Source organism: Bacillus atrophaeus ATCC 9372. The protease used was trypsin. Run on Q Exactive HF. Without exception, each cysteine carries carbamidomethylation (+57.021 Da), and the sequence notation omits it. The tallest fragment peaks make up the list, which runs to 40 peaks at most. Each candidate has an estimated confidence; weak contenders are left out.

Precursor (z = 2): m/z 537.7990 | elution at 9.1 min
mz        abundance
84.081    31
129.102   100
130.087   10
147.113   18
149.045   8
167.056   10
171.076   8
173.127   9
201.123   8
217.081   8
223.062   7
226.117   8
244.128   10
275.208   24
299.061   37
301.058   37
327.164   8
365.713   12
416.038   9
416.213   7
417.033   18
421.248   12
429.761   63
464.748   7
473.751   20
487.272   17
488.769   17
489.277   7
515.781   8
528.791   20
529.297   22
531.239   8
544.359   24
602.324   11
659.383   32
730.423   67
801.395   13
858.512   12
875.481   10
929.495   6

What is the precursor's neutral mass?
The expression (m/z − 1.00728) × 2 evaluates to 1073.583 Da.

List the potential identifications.
TDKADQLRK
ID confidence: very strong, 99%
Other candidates: none found

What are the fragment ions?
immonium K-NH3 (84.081), y1-H2O (129.102), y1-NH3 (130.087), y1 (147.113), b2 (217.081), int. DK (244.128), b3-H2O (327.164), y6++ (365.713), b4 (416.213), y7-NH3++ (421.248), y7++ (429.761), b8++ (464.748), y8++ (487.272), precursor-H2O++ (528.791), precursor-H2O++ isotope (529.297), b5 (531.239), y4 (544.359), y5 (659.383), y6 (730.423), y7 (858.512)

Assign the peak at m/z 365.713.
The peak at m/z 365.713 is the ion y6++, which here means the last 6 residues (ADQLRK), charge 2+.

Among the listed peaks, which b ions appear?
b2, b4, b5 and b8.